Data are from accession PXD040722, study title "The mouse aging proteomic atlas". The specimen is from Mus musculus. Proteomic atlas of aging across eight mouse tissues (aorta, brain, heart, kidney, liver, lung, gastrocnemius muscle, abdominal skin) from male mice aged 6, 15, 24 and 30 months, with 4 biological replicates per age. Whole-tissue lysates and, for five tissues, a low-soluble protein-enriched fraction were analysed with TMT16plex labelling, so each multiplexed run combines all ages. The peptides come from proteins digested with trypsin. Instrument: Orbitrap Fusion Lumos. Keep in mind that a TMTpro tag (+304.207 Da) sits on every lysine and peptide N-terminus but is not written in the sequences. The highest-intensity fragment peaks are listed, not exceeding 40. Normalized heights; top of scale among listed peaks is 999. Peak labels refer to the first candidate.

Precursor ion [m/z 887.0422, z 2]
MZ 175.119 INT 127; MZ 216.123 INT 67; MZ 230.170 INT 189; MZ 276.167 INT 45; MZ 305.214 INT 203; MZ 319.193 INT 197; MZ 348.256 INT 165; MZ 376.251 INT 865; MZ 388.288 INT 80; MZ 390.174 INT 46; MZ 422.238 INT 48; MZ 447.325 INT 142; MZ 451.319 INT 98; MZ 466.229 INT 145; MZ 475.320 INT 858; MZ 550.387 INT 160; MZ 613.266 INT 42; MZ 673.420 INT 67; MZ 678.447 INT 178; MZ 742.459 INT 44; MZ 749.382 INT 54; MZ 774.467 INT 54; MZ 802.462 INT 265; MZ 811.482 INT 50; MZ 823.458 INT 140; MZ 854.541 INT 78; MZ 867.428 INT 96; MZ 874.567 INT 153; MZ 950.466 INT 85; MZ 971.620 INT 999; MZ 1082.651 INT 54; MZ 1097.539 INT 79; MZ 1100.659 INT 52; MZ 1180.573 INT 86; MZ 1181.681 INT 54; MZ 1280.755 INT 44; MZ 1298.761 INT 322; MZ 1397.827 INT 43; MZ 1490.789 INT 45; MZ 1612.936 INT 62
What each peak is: y2 +KV = 550.387; y3 +Q = 678.447; y5 +PV = 874.567; y6 +P = 971.620; y7 +E = 1100.659; y9 +PT = 1298.761; y10 +V = 1397.827; b1 +A = 376.251; b2 +V = 475.320; b4 +PT = 673.420; b5 +E = 802.462; y7-H2O = 1082.651; y9-H2O = 1280.755; a1 = 348.256; a2 = 447.325; a5 = 774.467; int PPVQ = 422.238; int PPVQK = 854.541; intact tag = 305.214
Sequences that fit:
- AVPTEPPVQKV 99%
Molecular formula: C69[13C]14H139N15[15N]4O22
Calculated monoisotopic mass: 1772.0693 Da
Precursor mass error: +0.3 ppm
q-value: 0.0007
Observed mass: 1772.070 Da
Order not fixed by the main ion series: P3-T4, P7-V8, K10-V11